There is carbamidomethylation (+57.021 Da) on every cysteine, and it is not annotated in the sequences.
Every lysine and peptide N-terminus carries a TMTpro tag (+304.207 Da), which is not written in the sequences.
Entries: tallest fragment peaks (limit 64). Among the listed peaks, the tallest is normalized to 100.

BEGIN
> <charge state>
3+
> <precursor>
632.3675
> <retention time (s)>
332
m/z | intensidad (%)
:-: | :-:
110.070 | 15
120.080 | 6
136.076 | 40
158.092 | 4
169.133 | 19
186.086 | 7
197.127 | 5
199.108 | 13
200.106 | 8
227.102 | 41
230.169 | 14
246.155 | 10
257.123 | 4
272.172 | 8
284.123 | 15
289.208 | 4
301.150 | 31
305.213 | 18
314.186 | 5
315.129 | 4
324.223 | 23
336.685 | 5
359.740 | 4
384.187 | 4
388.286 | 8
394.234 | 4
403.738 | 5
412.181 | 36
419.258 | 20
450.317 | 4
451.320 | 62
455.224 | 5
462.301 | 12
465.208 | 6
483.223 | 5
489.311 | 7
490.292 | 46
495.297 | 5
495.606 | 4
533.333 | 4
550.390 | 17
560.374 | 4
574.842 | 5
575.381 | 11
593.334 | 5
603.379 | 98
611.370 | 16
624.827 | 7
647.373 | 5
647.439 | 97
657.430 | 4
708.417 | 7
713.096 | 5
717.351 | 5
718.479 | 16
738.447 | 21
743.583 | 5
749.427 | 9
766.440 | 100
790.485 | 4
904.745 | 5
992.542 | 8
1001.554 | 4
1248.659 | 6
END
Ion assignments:
451.320,y1 +K
550.390,y2 +V
647.439,y3 +P
324.223,y3 2+
718.479,y4 +A
359.740,y4 2+
419.258,b1 +N
490.292,b2 +A
603.379,b3 +L
766.440,b4 +Y
992.542,b6 +PE
1248.659,b9 +GQA
749.427,b4-NH3
462.301,a2
575.381,a3
738.447,a4
158.092,int(GQ-CO)
169.133,int(PV-CO)
186.086,int(GQ)
197.127,int(PV)
199.108,int(PE-CO)
227.102,int(PE)
257.123,int(GQA)
284.123,int(PEG)
315.129,int(EGQ)
412.181,int(PEGQ)
483.223,int(PEGQA)
136.076,imm. Y
305.213,intact tag
Peptide candidates:
#1 NALYPEGQAPVK | very strong, 99%
Precursor error: -0.1 ppm; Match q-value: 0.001; Protein: Transgelin-2 (TAGLN2, P37802); Taxon: Homo sapiens; Observed mass: 1894.081 Da

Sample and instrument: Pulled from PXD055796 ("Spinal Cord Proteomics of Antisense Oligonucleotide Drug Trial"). Derived from Homo sapiens. Sample details: run type: fraction series; material: spinal cord tissue; extract: high-pH reversed-phase peptide fraction; fraction: 87. Protease: trypsin. Fragment spectra were generated by HCD and measured on Orbitrap Astral.